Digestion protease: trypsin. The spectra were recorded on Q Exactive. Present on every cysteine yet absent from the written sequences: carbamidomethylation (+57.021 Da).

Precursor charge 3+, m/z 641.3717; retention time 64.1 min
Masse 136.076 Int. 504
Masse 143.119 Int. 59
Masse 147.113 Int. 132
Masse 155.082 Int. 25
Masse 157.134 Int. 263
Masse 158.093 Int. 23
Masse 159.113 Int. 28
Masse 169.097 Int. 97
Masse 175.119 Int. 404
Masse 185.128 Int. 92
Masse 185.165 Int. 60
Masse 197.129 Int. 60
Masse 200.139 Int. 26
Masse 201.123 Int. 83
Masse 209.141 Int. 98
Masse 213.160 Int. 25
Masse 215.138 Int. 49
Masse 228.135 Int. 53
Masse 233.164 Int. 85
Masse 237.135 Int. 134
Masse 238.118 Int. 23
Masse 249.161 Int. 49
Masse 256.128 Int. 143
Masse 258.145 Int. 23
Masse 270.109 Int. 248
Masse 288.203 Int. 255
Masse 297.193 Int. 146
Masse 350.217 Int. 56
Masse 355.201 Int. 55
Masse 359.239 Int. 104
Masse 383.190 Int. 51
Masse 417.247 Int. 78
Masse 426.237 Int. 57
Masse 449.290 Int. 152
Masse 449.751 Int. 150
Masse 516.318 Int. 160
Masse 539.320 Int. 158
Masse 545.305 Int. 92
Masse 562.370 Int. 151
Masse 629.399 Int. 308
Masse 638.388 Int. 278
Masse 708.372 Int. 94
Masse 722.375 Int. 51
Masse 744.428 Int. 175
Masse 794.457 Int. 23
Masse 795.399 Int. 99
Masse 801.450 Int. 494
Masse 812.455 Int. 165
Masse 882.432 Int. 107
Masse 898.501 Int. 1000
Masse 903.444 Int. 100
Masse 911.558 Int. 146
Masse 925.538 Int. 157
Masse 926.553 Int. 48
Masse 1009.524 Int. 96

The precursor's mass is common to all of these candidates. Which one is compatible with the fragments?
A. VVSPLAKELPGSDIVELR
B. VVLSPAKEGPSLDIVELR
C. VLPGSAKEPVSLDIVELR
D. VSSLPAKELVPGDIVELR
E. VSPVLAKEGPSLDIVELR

Option D. Matched b and y ions: 6 for A, 6 for B, 7 for C, 11 for D and 6 for E.

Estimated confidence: almost certain
Fragment assignments: 155.082 internal PG, 158.093 y1-NH3, 159.113 a2, 169.097 b2-H2O, 175.119 y1, 185.165 internal LV-CO, 197.129 internal VP, 200.139 internal AK, 201.123 internal SL, 213.160 internal LV, 256.128 b3-H2O, 258.145 internal KE, 270.109 internal PGD, 288.203 y2, 297.193 internal PAK, 417.247 y3, 426.237 internal PAKE, 449.751 y8 2+, 516.318 y4, 539.320 internal PAKEL, 629.399 y5, 638.388 internal PAKELV, 744.428 y6, 801.450 y7, 812.455 b8, 898.501 y8, 925.538 b9
Probably mixed in: HVLVILTDM(+15.99)SSYADALR/3 at m/z 640.67, with 237.135 b2, 350.217 b3, 359.239 y3, 449.290 b4, 545.305 y5, 562.370 b5, 708.372 y6, 795.399 y7, 882.432 y8